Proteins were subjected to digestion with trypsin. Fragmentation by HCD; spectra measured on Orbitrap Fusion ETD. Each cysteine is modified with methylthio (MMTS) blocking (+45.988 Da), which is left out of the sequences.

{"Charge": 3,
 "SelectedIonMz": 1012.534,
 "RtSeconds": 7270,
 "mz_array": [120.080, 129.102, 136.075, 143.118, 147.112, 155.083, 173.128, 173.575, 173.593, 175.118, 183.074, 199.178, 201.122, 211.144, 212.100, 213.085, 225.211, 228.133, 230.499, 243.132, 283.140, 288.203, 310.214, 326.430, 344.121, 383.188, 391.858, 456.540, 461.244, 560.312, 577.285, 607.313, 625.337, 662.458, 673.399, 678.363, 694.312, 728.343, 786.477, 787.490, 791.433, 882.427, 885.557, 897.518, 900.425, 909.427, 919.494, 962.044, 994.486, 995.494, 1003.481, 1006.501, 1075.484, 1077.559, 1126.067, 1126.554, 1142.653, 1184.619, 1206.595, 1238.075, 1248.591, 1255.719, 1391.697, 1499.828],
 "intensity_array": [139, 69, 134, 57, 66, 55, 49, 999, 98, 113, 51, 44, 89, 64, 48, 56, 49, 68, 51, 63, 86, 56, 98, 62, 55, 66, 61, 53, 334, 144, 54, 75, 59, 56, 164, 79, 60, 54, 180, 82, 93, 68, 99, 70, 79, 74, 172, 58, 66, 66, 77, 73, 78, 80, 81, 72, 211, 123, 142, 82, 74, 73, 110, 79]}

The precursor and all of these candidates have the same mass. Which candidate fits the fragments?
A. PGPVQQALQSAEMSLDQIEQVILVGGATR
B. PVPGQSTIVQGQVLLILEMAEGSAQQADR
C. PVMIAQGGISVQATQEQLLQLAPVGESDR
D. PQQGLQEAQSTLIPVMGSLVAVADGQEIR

(A)
b and y ions matched in the spectrum: 15 for A, 1 for B, 2 for C and 2 for D.

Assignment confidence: high, 99%
Identified fragments: b2 155.083; y1 175.118; y5 461.244; y6 560.312; b6 607.313; y7 673.399; b7 678.363; y8 786.477; b8 791.433; y9 885.557; b9 919.494; b11 1077.559; y11 1142.653; b12 1206.595; y12 1255.719